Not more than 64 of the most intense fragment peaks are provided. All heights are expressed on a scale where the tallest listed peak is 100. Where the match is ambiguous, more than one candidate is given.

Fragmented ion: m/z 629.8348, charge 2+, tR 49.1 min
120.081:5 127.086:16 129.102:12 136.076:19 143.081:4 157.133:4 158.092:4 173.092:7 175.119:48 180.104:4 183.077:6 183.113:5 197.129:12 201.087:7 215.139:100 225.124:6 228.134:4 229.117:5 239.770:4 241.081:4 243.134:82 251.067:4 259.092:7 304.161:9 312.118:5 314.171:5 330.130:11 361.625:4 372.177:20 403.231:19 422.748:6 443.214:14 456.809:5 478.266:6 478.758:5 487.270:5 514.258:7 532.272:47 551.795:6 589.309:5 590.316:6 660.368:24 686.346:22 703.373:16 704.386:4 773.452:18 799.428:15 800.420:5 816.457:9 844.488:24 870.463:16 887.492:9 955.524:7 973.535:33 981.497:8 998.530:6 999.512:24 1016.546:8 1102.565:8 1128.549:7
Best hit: LEEALK(carb)EVER
Confidence: high, 90%
Runners-up: none
PTMs: carbamylation on K6 | Molecular formula: C53H91N15O20 | Error: -1.1 ppm | Neutral mass: 1257.655 Da | Order taken from the database: L1-E2
Peak identities: 158.092 -> y1-NH3, 173.092 -> int. EA-CO, 175.119 -> y1, 183.077 -> int. EA-H2O, 201.087 -> int. EA, 215.139 -> a2, 225.124 -> b2-H2O, 229.117 -> int. EV, 241.081 -> int. EE-H2O, 243.134 -> b2, 259.092 -> int. EE, 304.161 -> y2, 312.118 -> int. EEA-H2O, 314.171 -> int. EAL, 330.130 -> int. EEA, 372.177 -> b3, 403.231 -> y3, 443.214 -> b4, 514.258 -> y4-H2O, 532.272 -> y4, 686.346 -> y5-NH3, 703.373 -> y5, 799.428 -> y6-NH3, 816.457 -> y6, 870.463 -> y7-NH3, 887.492 -> y7, 998.530 -> y8-H2O, 999.512 -> y8-NH3, 1016.546 -> y8, 1128.549 -> y9-NH3

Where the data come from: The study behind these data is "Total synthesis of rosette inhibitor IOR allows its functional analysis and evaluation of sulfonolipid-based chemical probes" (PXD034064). Digestion was done with trypsin.